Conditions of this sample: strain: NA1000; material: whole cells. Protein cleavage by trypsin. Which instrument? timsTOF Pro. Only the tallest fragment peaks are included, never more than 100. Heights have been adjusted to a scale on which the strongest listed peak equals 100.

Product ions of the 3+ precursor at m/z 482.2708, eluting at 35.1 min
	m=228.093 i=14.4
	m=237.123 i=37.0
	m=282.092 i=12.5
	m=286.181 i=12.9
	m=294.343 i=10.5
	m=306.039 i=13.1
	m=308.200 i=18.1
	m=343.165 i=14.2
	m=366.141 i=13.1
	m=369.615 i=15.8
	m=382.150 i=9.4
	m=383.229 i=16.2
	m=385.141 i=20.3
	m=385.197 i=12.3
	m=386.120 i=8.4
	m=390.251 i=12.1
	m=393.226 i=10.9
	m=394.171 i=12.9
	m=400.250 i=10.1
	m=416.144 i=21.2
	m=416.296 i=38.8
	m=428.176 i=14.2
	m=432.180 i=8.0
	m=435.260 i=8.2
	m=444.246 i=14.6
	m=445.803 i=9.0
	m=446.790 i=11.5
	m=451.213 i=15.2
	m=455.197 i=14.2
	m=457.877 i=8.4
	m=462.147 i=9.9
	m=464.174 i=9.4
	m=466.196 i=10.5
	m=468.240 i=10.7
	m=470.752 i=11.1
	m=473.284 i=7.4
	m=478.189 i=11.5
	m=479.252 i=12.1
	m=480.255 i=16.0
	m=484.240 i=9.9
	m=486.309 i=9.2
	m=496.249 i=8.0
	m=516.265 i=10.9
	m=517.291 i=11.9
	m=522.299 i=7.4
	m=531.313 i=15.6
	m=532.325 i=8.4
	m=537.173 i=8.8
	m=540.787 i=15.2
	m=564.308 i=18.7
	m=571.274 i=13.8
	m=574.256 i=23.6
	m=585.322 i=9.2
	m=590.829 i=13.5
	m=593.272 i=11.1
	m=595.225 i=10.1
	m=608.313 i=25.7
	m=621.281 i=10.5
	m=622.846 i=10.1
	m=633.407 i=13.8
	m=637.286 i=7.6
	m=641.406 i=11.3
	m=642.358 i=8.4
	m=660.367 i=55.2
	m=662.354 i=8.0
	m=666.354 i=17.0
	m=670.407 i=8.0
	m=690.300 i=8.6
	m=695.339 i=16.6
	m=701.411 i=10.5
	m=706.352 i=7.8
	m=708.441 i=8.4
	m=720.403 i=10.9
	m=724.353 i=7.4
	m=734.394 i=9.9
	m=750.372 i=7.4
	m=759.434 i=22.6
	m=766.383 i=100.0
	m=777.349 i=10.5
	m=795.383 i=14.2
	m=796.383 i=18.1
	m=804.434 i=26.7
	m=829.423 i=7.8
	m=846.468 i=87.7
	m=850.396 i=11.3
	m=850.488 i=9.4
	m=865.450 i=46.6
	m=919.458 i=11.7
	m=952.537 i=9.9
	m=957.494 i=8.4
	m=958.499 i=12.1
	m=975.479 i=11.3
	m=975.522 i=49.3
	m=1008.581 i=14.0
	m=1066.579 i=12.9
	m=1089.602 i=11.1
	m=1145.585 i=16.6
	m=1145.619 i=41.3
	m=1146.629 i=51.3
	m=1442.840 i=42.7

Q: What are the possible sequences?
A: LSVGLESVEDLKR
Probability correct: 99%
Next best: none found

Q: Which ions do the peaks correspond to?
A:
- y3, 416.296
- y8-H2O++, 479.252
- y10-H2O++, 564.308
- y11++, 622.846
- y5-H2O, 642.358
- y5, 660.367
- y12++, 666.354
- y6, 759.434
- y7, 846.468
- y8-H2O, 957.494
- y8, 975.522
- y10, 1145.619
- y10 iso1, 1146.629